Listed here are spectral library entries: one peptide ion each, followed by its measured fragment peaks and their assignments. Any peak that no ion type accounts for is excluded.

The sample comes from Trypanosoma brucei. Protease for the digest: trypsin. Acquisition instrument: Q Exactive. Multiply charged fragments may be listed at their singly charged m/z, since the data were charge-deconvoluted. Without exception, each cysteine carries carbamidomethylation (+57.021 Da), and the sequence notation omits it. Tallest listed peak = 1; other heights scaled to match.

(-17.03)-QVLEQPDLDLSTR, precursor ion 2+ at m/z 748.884
101.072 0.059 Imm-Q
102.056 0.065 Imm-E
175.120 0.082 y1
201.124 0.048 internal-LS
213.087 0.026 internal-PD
215.140 0.067 internal-LE-CO
226.120 0.022 internal-QP
229.118 0.031 internal-DL
240.098 0.104 internal-EQ-H2O
243.134 0.235 internal-LE
258.109 0.066 internal-EQ
296.198 0.032 a3
324.192 0.173 b3
363.200 0.059 y3
371.193 0.068 internal-LEQ
441.201 0.029 internal-PDLD
453.236 0.064 b4
476.285 0.135 y4
591.309 0.089 y5
704.396 0.160 y6
819.423 0.054 y7
899.454 0.020 y8-NH3
916.475 1.000 y8
1026.524 0.119 y9-H2O
1027.508 0.073 y9-NH3
1044.534 0.086 y9
Match confidence: 0.99

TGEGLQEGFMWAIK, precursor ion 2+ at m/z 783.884
101.072 0.265 Imm-Q
102.056 0.330 Imm-E
120.081 0.513 Imm-F
129.103 0.532 y1-H2O
130.087 0.302 y1-NH3
131.082 0.293 a2
143.118 0.214 internal-GL-CO
147.113 0.590 y1
159.077 1.000 b2
159.092 0.767 Imm-W
171.113 0.162 internal-GL
187.072 0.485 internal-GE
244.093 0.412 internal-GEG
260.197 0.284 y2
288.119 0.225 b3
299.172 0.130 internal-GLQ
327.131 0.170 b4-H2O
331.235 0.453 y3
345.141 0.387 b4
430.231 0.440 a5
440.215 0.196 b5-H2O
458.227 0.197 b5
517.315 0.551 y4
648.358 0.241 y5
852.445 0.806 y7
981.488 0.832 y8
1091.541 0.274 y9-H2O
1092.521 0.567 y9-NH3
1109.547 0.611 y9
1279.657 0.373 y11
1566.771 0.163 precursor
Match confidence: 0.99